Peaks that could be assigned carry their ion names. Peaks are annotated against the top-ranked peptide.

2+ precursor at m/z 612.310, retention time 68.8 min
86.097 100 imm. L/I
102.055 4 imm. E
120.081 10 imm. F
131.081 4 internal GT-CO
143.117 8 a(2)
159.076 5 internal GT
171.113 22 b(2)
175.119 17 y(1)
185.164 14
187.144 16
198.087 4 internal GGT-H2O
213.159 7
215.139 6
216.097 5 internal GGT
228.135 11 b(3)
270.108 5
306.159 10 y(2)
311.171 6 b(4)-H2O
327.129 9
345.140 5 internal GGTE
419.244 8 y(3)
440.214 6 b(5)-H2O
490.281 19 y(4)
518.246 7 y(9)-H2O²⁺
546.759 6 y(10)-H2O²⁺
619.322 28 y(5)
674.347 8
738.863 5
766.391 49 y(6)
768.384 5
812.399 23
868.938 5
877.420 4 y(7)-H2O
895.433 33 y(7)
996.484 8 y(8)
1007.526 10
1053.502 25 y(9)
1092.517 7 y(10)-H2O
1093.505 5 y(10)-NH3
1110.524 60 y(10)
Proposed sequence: IGGTEFEALMR
P(correct): 99%
Not ruled out: n/a
Mods: none
Bond coverage: 10 of 10
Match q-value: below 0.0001
Observed mass: 1222.605 Da
Residues the ladder does not order: none

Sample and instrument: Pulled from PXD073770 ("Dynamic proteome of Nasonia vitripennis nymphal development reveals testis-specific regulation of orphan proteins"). Organism of origin: Nasonia vitripennis. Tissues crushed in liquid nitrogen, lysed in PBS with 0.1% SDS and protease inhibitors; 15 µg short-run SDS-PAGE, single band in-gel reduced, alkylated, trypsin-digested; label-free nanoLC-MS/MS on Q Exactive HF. For digestion, trypsin was used. Acquisition instrument: Q Exactive HF.